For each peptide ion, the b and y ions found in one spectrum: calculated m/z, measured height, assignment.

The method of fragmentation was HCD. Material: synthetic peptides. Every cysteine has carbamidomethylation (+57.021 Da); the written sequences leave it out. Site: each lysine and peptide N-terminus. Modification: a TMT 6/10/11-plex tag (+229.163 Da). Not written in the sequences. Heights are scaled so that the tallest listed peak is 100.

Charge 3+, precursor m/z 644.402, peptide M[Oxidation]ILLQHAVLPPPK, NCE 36
	(237.168,3) (y2++)
	(285.694,21) (y3++)
	(334.221,16) (y4++)
	(376.276,36) (y1)
	(377.206,2) (b1)
	(473.328,61) (y2)
	(490.290,5) (b2)
	(491.291,76) (b6++)
	(526.810,81) (b7++)
	(544.345,9) (y8++)
	(570.381,65) (y3)
	(576.344,19) (b8++)
	(603.374,14) (b3)
	(632.886,3) (b9++)
	(667.434,100) (y4)
	(716.458,18) (b4)
	(780.518,34) (y5)
	(844.516,62) (b5)
	(879.586,1) (y6)
	(981.575,2) (b6)
	(1052.612,1) (b7)
	(1087.682,4) (y8)
	(1151.681,2) (b8)

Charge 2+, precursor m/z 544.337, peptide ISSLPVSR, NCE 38
	(175.119,62) (y1)
	(262.151,8) (y2)
	(343.254,29) (b1)
	(361.219,1) (y3)
	(430.286,12) (b2)
	(458.272,21) (y4)
	(517.318,46) (b3)
	(571.356,6) (y5)
	(630.402,100) (b4)
	(658.388,9) (y6)
	(727.455,7) (b5)
	(745.420,50) (y7)
	(826.524,17) (b6)
	(913.556,11) (b7)

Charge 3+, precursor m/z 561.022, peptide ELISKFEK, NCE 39
	(359.213,100) (b1)
	(376.276,50) (y1)
	(472.297,67) (b2)
	(505.318,50) (y2)
	(515.339,33) (b5++)
	(548.842,67) (y5++)
	(585.381,50) (b3)
	(605.384,50) (y6++)
	(652.387,50) (y3)
	(653.395,50) (b7++)
	(661.926,83) (y7++)

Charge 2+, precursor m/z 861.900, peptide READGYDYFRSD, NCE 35
	(221.077,3) (y2)
	(377.178,5) (y3)
	(386.271,15) (b1)
	(515.314,10) (b2)
	(518.748,53) (b7++)
	(600.280,10) (b8++)
	(687.310,89) (y5)
	(701.378,100) (b4)
	(751.865,22) (b10++)
	(795.381,9) (b11++)
	(802.337,6) (y6)
	(1022.421,73) (y8)
	(1036.490,55) (b7)
	(1199.553,6) (b8)
	(1208.485,8) (y10)
	(1337.528,6) (y11)

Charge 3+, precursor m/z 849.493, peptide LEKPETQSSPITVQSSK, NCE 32
	(339.703,2) (y4++)
	(343.254,10) (b1)
	(376.276,22) (y1)
	(415.281,16) (b3++)
	(463.308,28) (y2)
	(463.807,2) (b4++)
	(472.297,14) (b2)
	(528.329,25) (b5++)
	(544.829,17) (y8++)
	(550.340,65) (y3)
	(578.853,13) (b6++)
	(588.345,2) (y9++)
	(642.882,41) (b7++)
	(678.398,82) (y4)
	(686.398,43) (b8++)
	(729.914,100) (b9++)
	(777.467,41) (y5)
	(829.555,16) (b3)
	(834.982,50) (b11++)
	(878.514,66) (y6)
	(885.506,37) (b12++)
	(935.040,13) (b13++)
	(991.599,13) (y7)
	(999.070,13) (b14++)
	(1038.091,8) (y15++)
	(1042.586,3) (b15++)
	(1055.650,6) (b5)
	(1088.651,56) (y8)
	(1102.612,7) (y16++)
	(1156.698,3) (b6)
	(1175.683,13) (y9)
	(1262.715,11) (y10)
	(1284.756,5) (b7)
	(1371.788,6) (b8)
	(1390.774,3) (y11)
	(1458.820,16) (b9)
	(1491.822,4) (y12)
	(1668.957,4) (b11)
	(1717.917,4) (y14)

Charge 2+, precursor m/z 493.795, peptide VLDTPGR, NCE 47
	(175.119,76) (y1)
	(232.140,6) (y2)
	(329.193,40) (y3)
	(329.239,58) (b1)
	(430.241,88) (y4)
	(442.323,27) (b2)
	(545.268,5) (y5)
	(557.350,100) (b3)
	(658.397,15) (b4)

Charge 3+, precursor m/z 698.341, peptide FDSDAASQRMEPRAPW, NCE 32
	(205.097,4) (y1)
	(302.150,45) (y2)
	(313.674,1) (y5++)
	(373.187,8) (y3)
	(377.239,5) (b1)
	(492.266,20) (b2)
	(521.766,2) (y8++)
	(529.288,1) (y4)
	(579.298,2) (b3)
	(604.299,16) (b9++)
	(626.341,76) (y5)
	(629.311,1) (y10++)
	(664.830,3) (y11++)
	(669.819,6) (b10++)
	(694.325,60) (b4)
	(700.349,100) (y12++)
	(734.340,86) (b11++)
	(755.383,5) (y6)
	(765.362,12) (b5)
	(782.867,2) (b12++)
	(801.378,19) (y14++)
	(836.399,10) (b6)
	(858.892,5) (y15++)
	(860.917,1) (b13++)
	(886.424,9) (y7)
	(923.431,3) (b7)

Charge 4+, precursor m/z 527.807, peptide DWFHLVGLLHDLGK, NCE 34
	(345.197,9) (b1)
	(376.276,8) (y1)
	(399.737,35) (y5++)
	(408.206,100) (b4++)
	(433.297,77) (y2)
	(456.279,7) (y6++)
	(464.748,39) (b5++)
	(477.628,11) (y11+++)
	(483.273,16) (b10+++)
	(512.821,3) (y7++)
	(514.282,17) (b6++)
	(521.615,84) (b11+++)
	(531.276,13) (b2)
	(541.332,27) (y8++)
	(542.792,54) (b7++)
	(546.381,54) (y3)
	(559.310,6) (b12+++)
	(578.317,2) (b13+++)
	(588.677,2) (y13+++)
	(590.866,45) (y9++)
	(599.335,37) (b8++)
	(647.408,27) (y10++)
	(655.877,16) (b9++)
	(661.408,51) (y4)
	(678.345,48) (b3)
	(715.938,5) (y11++)
	(781.919,2) (b11++)
	(798.467,9) (y5)
	(815.404,7) (b4)
	(911.551,2) (y6)

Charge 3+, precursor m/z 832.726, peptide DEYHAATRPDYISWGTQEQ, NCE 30
	(147.076,59) (y1)
	(276.119,16) (y2)
	(345.197,25) (b1)
	(387.685,12) (b4++)
	(404.178,7) (y3)
	(423.203,8) (b5++)
	(458.722,1) (b6++)
	(474.240,20) (b2)
	(505.225,3) (y4)
	(562.247,5) (y5)
	(587.296,18) (b8++)
	(637.303,19) (b3)
	(693.336,100) (b10++)
	(748.326,4) (y6)
	(774.362,12) (b4)
	(774.868,41) (b11++)
	(831.410,50) (b12++)
	(835.358,1) (y7)
	(845.399,7) (b5)
	(874.926,61) (b13++)
	(916.436,4) (b6)
	(967.965,26) (b14++)
	(996.476,37) (b15++)
	(1017.484,3) (b7)
	(1047.000,21) (b16++)
	(1111.029,21) (b17++)
	(1175.551,12) (b18++)
	(1385.665,3) (b10)

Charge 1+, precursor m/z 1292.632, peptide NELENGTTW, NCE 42
	(205.097,3) (y1)
	(306.145,2) (y2)
	(344.213,57) (b1)
	(473.256,100) (b2)
	(586.340,24) (b3)
	(715.382,18) (b4)
	(829.425,9) (b5)
	(886.447,4) (b6)

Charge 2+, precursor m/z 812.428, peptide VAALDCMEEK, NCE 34
	(329.239,89) (b1)
	(376.276,65) (y1)
	(400.276,66) (b2)
	(471.313,63) (b3)
	(505.318,43) (y2)
	(584.397,30) (b4)
	(634.361,21) (y3)
	(699.424,100) (b5)
	(765.401,21) (y4)
	(859.455,20) (b6)
	(925.432,76) (y5)
	(990.495,14) (b7)
	(1040.459,52) (y6)
	(1119.538,27) (b8)
	(1153.543,33) (y7)
	(1224.580,44) (y8)
	(1248.580,22) (b9)
	(1295.617,91) (y9)

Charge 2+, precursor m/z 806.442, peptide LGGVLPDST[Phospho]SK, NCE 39
	(343.254,55) (b1)
	(376.276,78) (y1)
	(400.276,26) (b2)
	(457.297,52) (b3)
	(463.308,40) (y2)
	(556.366,100) (b4)
	(669.450,71) (b5)
	(881.529,32) (b7)

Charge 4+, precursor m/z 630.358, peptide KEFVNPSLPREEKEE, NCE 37
	(148.060,2) (y1)
	(294.218,3) (b1++)
	(358.739,15) (b2++)
	(432.273,12) (b3++)
	(481.807,9) (b4++)
	(538.829,22) (b5++)
	(542.996,1) (b10+++)
	(573.304,3) (y7++)
	(587.428,1) (b1)
	(629.846,1) (y8++)
	(630.871,100) (b7++)
	(634.361,3) (y3)
	(673.362,1) (y9++)
	(687.413,2) (b8++)
	(716.471,1) (b2)
	(721.888,7) (y10++)
	(763.404,2) (y4)
	(778.910,4) (y11++)
	(828.444,2) (y12++)
	(892.446,2) (y5)
	(901.978,1) (y13++)
	(966.499,1) (y14++)
	(1076.651,1) (b5)